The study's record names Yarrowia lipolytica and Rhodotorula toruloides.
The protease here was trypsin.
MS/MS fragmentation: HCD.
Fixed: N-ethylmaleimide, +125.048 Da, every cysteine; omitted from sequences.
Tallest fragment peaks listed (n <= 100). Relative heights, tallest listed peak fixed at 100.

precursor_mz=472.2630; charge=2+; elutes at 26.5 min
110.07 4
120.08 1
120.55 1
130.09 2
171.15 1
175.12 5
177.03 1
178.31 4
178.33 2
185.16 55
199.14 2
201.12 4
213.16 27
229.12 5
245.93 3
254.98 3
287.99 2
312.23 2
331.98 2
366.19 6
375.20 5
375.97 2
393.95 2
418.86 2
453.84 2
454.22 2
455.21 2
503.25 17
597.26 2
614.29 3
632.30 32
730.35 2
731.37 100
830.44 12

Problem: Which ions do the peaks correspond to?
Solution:
- 171.15: int(VV-CO)
- 175.12: y(1)
- 185.16: a(2)
- 199.14: int(VV)
- 201.12: int(VE-CO)
- 213.16: b(2)
- 229.12: int(VE)
- 312.23: b(3)
- 366.19: y(6)^2+
- 375.20: y(3)
- 503.25: y(4)
- 614.29: y(5)-H2O
- 632.30: y(5)
- 731.37: y(6)
- 830.44: y(7)

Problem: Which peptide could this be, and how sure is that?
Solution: LVVEQAER
Estimated probability: 99%
Alternatives: nothing close